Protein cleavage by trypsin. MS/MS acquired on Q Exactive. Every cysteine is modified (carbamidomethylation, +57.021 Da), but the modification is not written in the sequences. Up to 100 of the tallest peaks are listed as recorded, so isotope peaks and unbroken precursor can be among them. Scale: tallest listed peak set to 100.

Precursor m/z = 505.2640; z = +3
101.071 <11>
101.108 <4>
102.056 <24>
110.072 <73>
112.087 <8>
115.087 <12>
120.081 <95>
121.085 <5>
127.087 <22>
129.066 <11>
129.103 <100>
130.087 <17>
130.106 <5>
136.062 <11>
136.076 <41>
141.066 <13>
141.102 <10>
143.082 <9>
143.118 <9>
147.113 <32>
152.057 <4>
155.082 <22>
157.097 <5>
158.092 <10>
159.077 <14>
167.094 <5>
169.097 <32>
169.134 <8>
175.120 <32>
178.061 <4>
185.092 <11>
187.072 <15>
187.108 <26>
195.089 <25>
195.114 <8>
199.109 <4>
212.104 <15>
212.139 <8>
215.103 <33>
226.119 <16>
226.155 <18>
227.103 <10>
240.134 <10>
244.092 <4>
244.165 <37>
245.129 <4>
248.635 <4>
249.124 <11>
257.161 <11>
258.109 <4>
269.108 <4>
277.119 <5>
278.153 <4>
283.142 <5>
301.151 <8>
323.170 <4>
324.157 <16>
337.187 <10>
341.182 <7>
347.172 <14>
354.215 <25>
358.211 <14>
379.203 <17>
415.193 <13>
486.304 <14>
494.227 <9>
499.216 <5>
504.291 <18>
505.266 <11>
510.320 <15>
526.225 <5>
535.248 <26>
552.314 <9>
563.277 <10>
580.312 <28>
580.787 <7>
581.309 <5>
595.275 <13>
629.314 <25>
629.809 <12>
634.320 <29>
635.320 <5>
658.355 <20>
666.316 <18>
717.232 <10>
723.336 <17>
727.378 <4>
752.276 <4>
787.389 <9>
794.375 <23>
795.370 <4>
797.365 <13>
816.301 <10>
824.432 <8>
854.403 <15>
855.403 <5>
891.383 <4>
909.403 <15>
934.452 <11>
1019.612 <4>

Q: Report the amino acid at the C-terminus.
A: K, that is, lysine.

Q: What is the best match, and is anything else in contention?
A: KGAPPEFEGDKNPK
Match confidence: very likely, 90%

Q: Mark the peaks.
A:
ion	m/z
a1	101.108
imm(E)	102.056
b3-H2O²⁺	120.081
y1-H2O	129.103
y1-NH3	130.087
y1-H2O isotope	130.106
y1	147.113
b2-NH3	169.097
int GAP	226.119
y2-H2O	226.155
b3-NH3	240.134
y2	244.165
b3	257.161
int GDK	301.151
int GAPP	323.170
int PPE	324.157
b4-NH3	337.187
y3-NH3	341.182
b4	354.215
y3	358.211
int GDKN	415.193
y4	486.304
a6	552.314
b6-NH3	563.277
b6	580.312
y10²⁺	580.787
y11²⁺	629.314
y6	658.355
b7	727.378
y7	787.389
y8	934.452